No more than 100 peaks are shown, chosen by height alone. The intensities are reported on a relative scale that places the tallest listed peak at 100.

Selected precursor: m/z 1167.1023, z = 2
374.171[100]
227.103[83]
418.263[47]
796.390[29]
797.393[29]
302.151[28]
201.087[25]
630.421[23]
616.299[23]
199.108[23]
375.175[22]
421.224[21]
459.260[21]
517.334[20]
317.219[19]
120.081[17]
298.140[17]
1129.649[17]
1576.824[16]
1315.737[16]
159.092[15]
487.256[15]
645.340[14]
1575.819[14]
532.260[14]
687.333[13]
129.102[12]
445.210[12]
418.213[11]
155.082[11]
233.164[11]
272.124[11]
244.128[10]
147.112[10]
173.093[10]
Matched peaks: 147.112 = y1 +K, 317.219 = y3 +GI, 418.263 = y4 +T, 517.334 = y5 +V, 630.421 = y6 +L, 1129.649 = y10, 1315.737 = y12 +SV, 1575.819 = y14 +EM, 201.087 = b2 +AE, 272.124 = b3 +A, 129.102 = y1-H2O, 173.093 = a2, 244.128 = a3, 298.140 = internal EAP, 374.171 = internal PEF, 445.210 = internal APEF, 487.256 = internal PEFI, 616.299 = internal PEFIE, 120.081 = imm(F), 375.175 = internal PEF 13C, 1576.824 = y14 13C
Proposed peptide: AEAPEFIEMSVEQEILVTGIK (secure, 99%)
Elemental formula: C104H169N23O35S | Mass error: +1.2 ppm | Explained intensity: 59% | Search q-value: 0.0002 | Species: Mus musculus | Specificity: one end was not made by the enzyme

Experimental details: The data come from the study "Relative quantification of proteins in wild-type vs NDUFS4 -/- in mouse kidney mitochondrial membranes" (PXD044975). Sample: Mus musculus. The study examines how loss of complex I subunit NDUFS4, in a mouse model of Leigh syndrome, affects complex I structure, assembly and function. This dataset gives label-free relative quantification of proteins in kidney mitochondrial membranes from wild-type and ndufs4 knockout littermates, with repeated injections of one sample per genotype. Conditions of this sample: material: kidney mitochondrial membranes; genotype: Ndufs4 knockout (-/-); health: Leigh syndrome model; time: age 4-5 weeks. Proteins were cut into peptides with trypsin. The measurements used Q Exactive HF as the mass spectrometer and HCD for fragmentation.